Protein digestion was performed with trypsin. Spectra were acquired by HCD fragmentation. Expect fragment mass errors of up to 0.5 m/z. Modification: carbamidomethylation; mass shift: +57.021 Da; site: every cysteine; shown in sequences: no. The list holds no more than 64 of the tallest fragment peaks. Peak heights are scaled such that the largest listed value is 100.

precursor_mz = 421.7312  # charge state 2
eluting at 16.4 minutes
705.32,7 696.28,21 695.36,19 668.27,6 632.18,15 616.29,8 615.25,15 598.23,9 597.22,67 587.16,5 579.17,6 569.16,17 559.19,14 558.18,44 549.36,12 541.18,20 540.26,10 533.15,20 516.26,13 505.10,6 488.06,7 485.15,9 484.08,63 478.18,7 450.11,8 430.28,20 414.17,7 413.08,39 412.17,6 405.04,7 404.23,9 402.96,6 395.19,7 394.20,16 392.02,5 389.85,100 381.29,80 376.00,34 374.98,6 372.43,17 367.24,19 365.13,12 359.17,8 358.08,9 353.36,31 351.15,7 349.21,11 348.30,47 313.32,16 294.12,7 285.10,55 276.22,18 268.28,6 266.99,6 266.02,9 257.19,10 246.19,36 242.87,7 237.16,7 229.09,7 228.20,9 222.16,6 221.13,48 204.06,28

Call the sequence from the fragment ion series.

Charge 2+ and m/z 421.7312 put the neutral mass of the precursor at 841.448 Da.

From a start of water plus a proton (19.018), the y ions read from the C-terminal end:
y2 246.19: +227.17 = a gap (could be A + R, or K/Q + V, or L/I + N, in either order)
y3 359.17: +112.98 = L/I
y4 430.28: +71.11 = A
y5 558.18: +127.90 = K/Q
y6 695.36: +137.18 = H
From the end of the y ladder to the whole peptide (MH+): 147.10 = tentatively F, or M(+15.99)

b series from the N-terminal end, starting value H+ (1.007):
b2 285.10: +284.09 = a gap (could be F + H, or H + M(+15.99), or K/Q + R, in either order)
b3 413.08: +127.98 = K/Q
b4 484.08: +71.00 = A
b5 597.22: +113.14 = L/I
b6 696.28: +99.06 = V
Last b ion to whole peptide (MH+, less water): 128.16 = K/Q

Partial sequence: <gap 147.10>H(K/Q)ALV(K/Q). Any L could be I.

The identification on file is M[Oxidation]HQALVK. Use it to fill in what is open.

- M[Oxidation]: calculated 147.035, observed 147.10
Its calculated mass is 841.448 Da, and the precursor gives 841.448.

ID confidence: 99%
Peak annotations:
y2-H2O: 228.20
y2: 246.19
b2: 285.10
y6++: 348.30
y3: 359.17
b3: 413.08
b3 M+1: 414.17
y4: 430.28
b4: 484.08
b4 M+1: 485.15
y5: 558.18
y5 M+1: 559.19
b5-H2O: 579.17
b5: 597.22
b5 M+1: 598.23
a6: 668.27
y6: 695.36
b6: 696.28